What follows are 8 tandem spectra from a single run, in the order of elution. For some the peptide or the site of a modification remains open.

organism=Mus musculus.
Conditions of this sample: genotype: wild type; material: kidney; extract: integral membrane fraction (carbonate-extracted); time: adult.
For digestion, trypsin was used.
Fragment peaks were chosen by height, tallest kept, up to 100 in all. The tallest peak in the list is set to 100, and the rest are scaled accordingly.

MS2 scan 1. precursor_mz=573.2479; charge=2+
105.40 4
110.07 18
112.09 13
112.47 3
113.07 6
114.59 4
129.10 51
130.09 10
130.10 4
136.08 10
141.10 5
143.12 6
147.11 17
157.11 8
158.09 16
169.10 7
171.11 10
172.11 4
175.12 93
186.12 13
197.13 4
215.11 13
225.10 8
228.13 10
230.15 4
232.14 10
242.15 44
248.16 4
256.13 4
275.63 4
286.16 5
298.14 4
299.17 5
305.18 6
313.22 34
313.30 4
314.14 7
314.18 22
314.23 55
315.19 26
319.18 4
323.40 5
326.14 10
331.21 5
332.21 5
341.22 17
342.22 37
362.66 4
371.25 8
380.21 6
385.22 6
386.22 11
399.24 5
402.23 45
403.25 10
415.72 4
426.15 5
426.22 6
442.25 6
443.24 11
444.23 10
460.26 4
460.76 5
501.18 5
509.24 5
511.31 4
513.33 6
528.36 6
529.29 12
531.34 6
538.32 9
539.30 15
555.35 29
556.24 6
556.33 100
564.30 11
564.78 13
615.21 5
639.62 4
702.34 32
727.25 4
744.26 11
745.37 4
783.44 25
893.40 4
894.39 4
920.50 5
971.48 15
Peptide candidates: {"C[Pyro-carbamidomethyl]DGKGNEPGTK": "uncertain, 40%"}
Peak annotations:
y1-H2O	129.10
y1-NH3	130.09
y1	147.11
y2-H2O	230.15
y2	248.16
y3	305.18
y4	402.23
y8²⁺	415.72
b4-H2O	426.15
y9²⁺	444.23
b5	501.18
b6	615.21
y7	702.34
b7-NH3	727.25
b7	744.26

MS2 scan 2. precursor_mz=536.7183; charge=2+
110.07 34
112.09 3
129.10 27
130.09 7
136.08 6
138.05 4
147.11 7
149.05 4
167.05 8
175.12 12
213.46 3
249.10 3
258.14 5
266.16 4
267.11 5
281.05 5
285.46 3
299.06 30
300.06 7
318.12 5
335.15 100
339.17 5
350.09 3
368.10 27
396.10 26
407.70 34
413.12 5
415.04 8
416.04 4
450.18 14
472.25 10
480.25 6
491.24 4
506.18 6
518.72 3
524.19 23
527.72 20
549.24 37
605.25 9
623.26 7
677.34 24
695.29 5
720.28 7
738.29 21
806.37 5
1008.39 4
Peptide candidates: {"C[Pyro-carbamidomethyl]DHKVDC[Carbamidomethyl]R": "favoured, 75%"}
Peak annotations:
imm. H	110.07
imm. R-NH3	112.09
y1	175.12
int(HK)	266.16
y2-NH3	318.12
y2	335.15
y5²⁺	339.17
a3	368.10
b3	396.10
y6²⁺	407.70
y3	450.18
int(DHKV)	480.25
b4-H2O	506.18
b4	524.19
precursor-H2O²⁺	527.72
y4	549.24
b5-H2O	605.25
b5	623.26
y5	677.34
b6-H2O	720.28
b6	738.29

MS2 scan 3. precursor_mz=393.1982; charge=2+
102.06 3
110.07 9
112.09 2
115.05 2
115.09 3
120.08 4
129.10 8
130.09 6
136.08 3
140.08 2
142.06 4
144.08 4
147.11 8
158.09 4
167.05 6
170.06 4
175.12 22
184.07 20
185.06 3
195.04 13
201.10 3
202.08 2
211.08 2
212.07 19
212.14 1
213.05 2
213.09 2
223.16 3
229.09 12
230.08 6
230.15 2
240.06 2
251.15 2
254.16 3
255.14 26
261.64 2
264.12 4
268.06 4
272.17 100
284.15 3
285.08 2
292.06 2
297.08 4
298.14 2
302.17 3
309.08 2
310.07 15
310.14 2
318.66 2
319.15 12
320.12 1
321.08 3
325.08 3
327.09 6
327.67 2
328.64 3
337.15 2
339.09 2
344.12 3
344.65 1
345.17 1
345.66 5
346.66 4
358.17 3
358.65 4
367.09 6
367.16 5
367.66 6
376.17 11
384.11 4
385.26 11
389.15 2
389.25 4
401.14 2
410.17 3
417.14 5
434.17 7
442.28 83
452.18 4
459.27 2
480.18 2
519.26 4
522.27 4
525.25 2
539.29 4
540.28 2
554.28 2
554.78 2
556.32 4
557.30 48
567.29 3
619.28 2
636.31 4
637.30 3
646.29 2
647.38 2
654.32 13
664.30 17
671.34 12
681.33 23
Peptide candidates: {"NNN[Deamidated]GLPR": "secure, 99%"}
PTMs: deamidation on N3
Bonds covered: 6 of 6
Protein's organism: Mus musculus
Order taken from the database: none
Peak annotations:
imm. R-NH3	112.09
y1-NH3	158.09
y1	175.12
a2	201.10
int(NN[Deamidated]-CO)	202.08
b2-H2O	211.08
b2-NH3	212.07
b2	229.09
int(NN[Deamidated])	230.08
y2-H2O	254.16
y2-NH3	255.14
y2	272.17
b3-NH3	327.09
y6-NH3²⁺	327.67
b3	344.12
b4-NH3	384.11
y3	385.26
b4	401.14
y4	442.28
y5-NH3	540.28
y5	557.30
y6-NH3	654.32
y6	671.34

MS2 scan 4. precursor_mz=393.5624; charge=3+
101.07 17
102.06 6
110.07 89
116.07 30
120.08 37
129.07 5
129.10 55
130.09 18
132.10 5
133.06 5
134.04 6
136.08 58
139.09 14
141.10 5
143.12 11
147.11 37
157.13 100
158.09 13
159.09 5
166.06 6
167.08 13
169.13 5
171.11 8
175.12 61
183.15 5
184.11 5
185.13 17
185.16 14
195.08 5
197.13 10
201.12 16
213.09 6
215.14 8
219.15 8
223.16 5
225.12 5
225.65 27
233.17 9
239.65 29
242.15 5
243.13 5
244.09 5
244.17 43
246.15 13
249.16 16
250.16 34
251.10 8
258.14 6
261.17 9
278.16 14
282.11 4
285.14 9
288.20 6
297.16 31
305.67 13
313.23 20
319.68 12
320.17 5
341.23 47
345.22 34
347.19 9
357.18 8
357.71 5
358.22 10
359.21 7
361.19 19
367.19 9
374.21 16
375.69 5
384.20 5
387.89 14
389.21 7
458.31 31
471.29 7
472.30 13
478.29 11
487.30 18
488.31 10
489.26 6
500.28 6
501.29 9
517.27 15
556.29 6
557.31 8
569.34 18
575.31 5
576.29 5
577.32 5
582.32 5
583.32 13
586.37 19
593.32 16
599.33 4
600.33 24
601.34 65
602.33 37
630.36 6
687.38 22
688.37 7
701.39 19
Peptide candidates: {"RALHDQLGLR": "secure, 99%"}
PTMs: none
Bonds covered: 7 of 9
Protein's organism: Mus musculus
Specificity: one end was not made by the enzyme
Order taken from the database: R1-L3
Peak annotations:
imm. Q	101.07
imm. H	110.07
y1-NH3	158.09
y1	175.12
b4²⁺	239.65
y2	288.20
b5²⁺	297.16
a3	313.23
b3	341.23
y3	345.22
b6²⁺	361.19
precursor-NH3³⁺	387.89
y4	458.31
b4	478.29
y5-NH3	569.34
b5-NH3	576.29
y5	586.37
b5	593.32
y6	701.39

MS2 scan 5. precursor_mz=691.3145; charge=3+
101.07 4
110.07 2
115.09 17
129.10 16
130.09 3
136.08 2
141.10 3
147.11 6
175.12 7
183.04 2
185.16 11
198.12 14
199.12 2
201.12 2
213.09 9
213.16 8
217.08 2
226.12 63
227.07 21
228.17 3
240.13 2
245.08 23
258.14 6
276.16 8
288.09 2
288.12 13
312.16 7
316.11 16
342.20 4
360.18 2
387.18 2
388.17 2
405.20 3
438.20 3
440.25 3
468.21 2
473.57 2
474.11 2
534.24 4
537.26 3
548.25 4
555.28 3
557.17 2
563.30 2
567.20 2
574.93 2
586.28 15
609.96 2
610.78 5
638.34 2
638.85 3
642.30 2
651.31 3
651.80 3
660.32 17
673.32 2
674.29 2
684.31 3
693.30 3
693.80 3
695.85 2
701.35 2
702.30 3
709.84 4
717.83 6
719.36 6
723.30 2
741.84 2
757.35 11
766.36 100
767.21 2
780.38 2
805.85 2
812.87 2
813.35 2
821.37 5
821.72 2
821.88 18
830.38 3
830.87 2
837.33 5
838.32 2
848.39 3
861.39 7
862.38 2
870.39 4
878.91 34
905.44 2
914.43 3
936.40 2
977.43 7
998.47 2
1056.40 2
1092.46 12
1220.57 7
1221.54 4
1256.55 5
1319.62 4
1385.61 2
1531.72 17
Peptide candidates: {"[Formyl]-TDAPQPDVKDEEGKEEEK": "probable, 85%"}
PTMs: formylation on the N-terminus
Bonds covered: 15 of 17
Protein's organism: Mus musculus
Order taken from the database: T1-D2, G13-K14
Peak annotations:
imm. Q	101.07
y1-H2O	129.10
y1-NH3	130.09
y1	147.11
int(PQ-CO)	198.12
int(PQ-CO) iso1	199.12
int(PD)	213.09
a2	217.08
int(PQ)	226.12
b2-H2O	227.07
int(VK)	228.17
b2	245.08
y2-H2O	258.14
y2	276.16
a3	288.12
int(PDV)	312.16
b3	316.11
y6²⁺	360.18
y3-H2O	387.18
y3-NH3	388.17
y3	405.20
int(PQPD)	438.20
int(PDVK)	440.25
y4	534.24
int(PQPDV)	537.26
b10²⁺	548.25
int(PDVKD)	555.28
y15³⁺	586.28
y16³⁺	609.96
y10²⁺	610.78
y11-H2O²⁺	651.31
y11-NH3²⁺	651.80
y11²⁺	660.32
y6-H2O	701.35
y12²⁺	717.83
y6	719.36
y13-H2O²⁺	757.35
y13²⁺	766.36
y14-H2O²⁺	821.37
y14-NH3²⁺	821.88
y14²⁺	830.38
y7	848.39
y15-NH3²⁺	870.39
y15²⁺	878.91
y16-H2O²⁺	905.44
y16²⁺	914.43
y8	977.43
y9	1092.46
y10	1220.57
y11	1319.62
y13	1531.72

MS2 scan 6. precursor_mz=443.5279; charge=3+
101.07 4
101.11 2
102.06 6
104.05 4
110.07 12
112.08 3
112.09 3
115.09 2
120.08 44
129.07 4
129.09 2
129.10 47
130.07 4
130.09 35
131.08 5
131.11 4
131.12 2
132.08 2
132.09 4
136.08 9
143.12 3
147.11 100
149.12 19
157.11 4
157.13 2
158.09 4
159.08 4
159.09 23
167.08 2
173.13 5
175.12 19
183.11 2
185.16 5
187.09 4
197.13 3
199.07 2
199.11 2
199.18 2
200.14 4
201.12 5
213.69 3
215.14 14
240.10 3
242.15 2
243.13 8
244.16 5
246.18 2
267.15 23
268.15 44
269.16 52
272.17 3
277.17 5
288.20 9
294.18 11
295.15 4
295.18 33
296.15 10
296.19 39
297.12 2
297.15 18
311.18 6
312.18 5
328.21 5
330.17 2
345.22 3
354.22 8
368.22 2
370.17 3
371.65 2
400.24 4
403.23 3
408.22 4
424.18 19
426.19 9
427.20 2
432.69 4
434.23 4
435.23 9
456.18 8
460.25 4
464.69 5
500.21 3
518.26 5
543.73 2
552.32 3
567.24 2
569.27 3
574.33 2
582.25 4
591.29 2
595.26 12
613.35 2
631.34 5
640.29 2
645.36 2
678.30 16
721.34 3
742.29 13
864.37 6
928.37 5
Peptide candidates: {"IESAWM[Oxidation]N[Ammonia-loss]GEHR": "favoured, 70%"}
Peak annotations:
imm. E	102.06
imm. M	104.05
imm. H	110.07
imm. R-NH3	112.09
y1-H2O	157.11
y1-NH3	158.09
imm. W	159.09
y1	175.12
a2	215.14
b2	243.13
y2	312.18
b3	330.17
y6²⁺	371.65
y7-CH4SO²⁺	432.69
y7-NH3²⁺	456.18
y7²⁺	464.69
y8²⁺	500.21
y9²⁺	543.73
b5-H2O	569.27
y5	595.26
y6-CH4SO	678.30
y6	742.29
y7	928.37

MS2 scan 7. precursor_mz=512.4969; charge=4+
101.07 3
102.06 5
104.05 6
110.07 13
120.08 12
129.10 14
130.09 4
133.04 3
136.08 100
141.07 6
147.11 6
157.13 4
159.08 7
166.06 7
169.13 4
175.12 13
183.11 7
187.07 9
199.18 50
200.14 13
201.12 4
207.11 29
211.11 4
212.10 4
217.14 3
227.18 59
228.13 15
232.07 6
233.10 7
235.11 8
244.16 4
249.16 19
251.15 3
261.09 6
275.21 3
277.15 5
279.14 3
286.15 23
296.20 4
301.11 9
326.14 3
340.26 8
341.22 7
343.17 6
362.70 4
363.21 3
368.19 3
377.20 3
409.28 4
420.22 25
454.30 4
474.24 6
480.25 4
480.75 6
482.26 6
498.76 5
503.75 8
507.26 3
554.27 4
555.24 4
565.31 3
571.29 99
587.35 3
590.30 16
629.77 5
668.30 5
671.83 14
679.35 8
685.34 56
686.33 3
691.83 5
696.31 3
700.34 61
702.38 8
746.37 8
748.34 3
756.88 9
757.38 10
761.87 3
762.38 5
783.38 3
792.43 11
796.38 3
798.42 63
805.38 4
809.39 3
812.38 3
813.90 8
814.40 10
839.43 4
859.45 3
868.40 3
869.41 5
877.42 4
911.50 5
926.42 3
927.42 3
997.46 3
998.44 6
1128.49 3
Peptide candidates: {"AYGENIGYSEK[Carbamidomethyl]DRFQGR": "uncertain, 55%", "AYGENIGYSEKD[Carbamidomethyl]RFQGR": "outside chance, 20%"}
Positional isomers that this scan does not fully resolve.
Peak annotations for the first candidate:
imm. Q	101.07
imm. E	102.06
imm. F	120.08
imm. Y	136.08
y1	175.12
a2	207.11
b2	235.11
int(GEN)	301.11
y3-NH3	343.17
y7²⁺	482.26
y4	507.26
y9²⁺	590.30
y10²⁺	671.83
y11-NH3²⁺	691.83
y11²⁺	700.34
y12²⁺	756.88
y12²⁺ iso1	757.38
y13-NH3²⁺	805.38
y13²⁺	813.90
y14-H2O²⁺	869.41

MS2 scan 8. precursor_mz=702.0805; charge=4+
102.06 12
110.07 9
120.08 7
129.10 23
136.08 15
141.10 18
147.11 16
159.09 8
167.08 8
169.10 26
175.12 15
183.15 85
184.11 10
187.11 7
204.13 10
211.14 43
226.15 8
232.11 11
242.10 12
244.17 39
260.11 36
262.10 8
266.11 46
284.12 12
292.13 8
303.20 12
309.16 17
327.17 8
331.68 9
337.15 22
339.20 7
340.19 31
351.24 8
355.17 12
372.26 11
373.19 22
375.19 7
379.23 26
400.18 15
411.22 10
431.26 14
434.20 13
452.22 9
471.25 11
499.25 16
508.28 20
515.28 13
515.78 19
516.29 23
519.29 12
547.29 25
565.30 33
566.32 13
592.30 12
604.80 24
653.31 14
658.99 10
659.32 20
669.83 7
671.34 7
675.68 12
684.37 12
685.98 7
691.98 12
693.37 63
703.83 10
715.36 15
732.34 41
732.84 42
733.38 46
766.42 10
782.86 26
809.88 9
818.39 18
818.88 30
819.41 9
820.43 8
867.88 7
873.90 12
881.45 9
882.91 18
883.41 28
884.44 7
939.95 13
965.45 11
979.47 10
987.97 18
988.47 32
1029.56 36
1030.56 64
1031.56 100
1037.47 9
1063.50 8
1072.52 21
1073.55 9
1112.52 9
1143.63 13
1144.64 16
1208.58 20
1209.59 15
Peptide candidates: {"EGPAPIPAPLEATGS[Phospho]EPTEDAEGHKPK": "secure, 99%"}
PTMs: phosphorylation on S15
Bonds covered: 10 of 26
Protein's organism: Mus musculus
Order taken from the database: E1-P3, A4-P5, P7-A8, P9-E16, P17-E19, A21-H24
Peak annotations:
a1	102.06
imm. H	110.07
y1-H2O	129.10
y1	147.11
y2-H2O	226.15
y2	244.17
b3-H2O	266.11
b3	284.12
b4-H2O	337.15
int(PLE)	340.19
y3	372.26
int(PAPI)	379.23
int(APLE)	411.22
b5-H2O	434.20
b5	452.22
int(PAPLE)	508.28
b6-H2O	547.29
b6	565.30
y11²⁺	604.80
y13-H3PO4²⁺	703.83
y14-H3PO4²⁺	732.34
y14-H3PO4²⁺ iso1	732.84
b8	733.38
y7	766.42
y15-H3PO4²⁺	782.86
y16-H3PO4²⁺	818.39
y16-H3PO4²⁺ iso1	818.88
y8	881.45
y17-H3PO4²⁺	882.91
y17-H3PO4²⁺ iso1	883.41
y19-H3PO4²⁺	987.97
y19-H3PO4²⁺ iso1	988.47
y11	1208.58